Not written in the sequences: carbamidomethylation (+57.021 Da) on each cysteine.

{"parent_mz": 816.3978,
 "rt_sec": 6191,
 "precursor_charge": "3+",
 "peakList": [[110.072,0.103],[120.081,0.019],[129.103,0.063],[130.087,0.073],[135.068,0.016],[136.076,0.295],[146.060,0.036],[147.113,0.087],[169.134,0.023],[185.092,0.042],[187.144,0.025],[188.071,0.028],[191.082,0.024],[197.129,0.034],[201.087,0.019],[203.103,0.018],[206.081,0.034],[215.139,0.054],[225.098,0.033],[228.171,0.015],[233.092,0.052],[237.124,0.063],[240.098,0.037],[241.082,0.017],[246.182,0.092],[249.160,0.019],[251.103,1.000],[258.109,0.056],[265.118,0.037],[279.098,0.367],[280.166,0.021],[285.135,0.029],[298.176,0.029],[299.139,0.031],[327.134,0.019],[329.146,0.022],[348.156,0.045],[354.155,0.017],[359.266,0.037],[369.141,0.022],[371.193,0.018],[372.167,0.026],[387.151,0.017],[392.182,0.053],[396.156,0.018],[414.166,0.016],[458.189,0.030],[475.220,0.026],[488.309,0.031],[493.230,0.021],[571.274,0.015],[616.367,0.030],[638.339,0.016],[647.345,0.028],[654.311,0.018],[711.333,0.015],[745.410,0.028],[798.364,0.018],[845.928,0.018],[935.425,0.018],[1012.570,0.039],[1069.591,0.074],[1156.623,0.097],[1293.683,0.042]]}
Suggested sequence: DYLTTYYSFHSGPVAEQEIVK
Certainty: secure
PTMs: none; Molecular formula: C113H163N25O36; Calculated monoisotopic mass: 2446.1693 Da; Intensity explained: 90%; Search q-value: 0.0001; Protein's organism: Mus musculus; Observed mass: 2446.172 Da
Peak labels:
251.103: a_2
279.098: b_2
136.076: immonium Y
110.072: immonium H
1156.623: y_11
246.182: y_2
147.113: y_1
1069.591: y_10
130.087: y_1-NH3
237.124: int(TY-CO)
129.103: y_1-H2O
258.109: int(EQ)
215.139: int(LT)
392.182: b_3
185.092: int(TT-H2O)
1293.683: y_12
1012.570: y_9
359.266: y_3
265.118: int(TY)
240.098: int(EQ-H2O)
197.129: int(PV)
225.098: int(HS)
299.139: int(YY-CO)
488.309: y_4
616.367: y_5
458.189: int(AEQE)
285.135: int(FH)
745.410: y_6
647.345: y_12^2+
372.167: int(SFH)
475.220: b_4-H2O
187.144: int(LT-CO)
169.134: int(PV-CO)
329.146: int(AEQ)
369.141: int(EQE-H2O)
493.230: b_4
327.134: int(YY)
201.087: int(AE)
120.081: immonium F
845.928: y_15^2+
371.193: int(QEI)
396.156: int(YYS-H2O)
203.103: int(TT)
654.311: int(PVAEQE)
354.155: int(SFH-H2O)
387.151: int(EQE)
638.339: y_12-H2O^2+
414.166: int(YYS)
228.171: y_2-H2O

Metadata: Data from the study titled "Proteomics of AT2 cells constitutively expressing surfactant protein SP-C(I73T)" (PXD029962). Sample: Mus musculus. Experimental condition: strain: C57BL/6J; material: isolated lung alveolar type 2 cells; genotype: Sftpc I73T knock-in with Emc3 deletion in AT2 cells (I73T/CreERT;Emc3 flox/flox). The protease used was trypsin. Note that the data were acquired on Q Exactive HF with HCD fragmentation.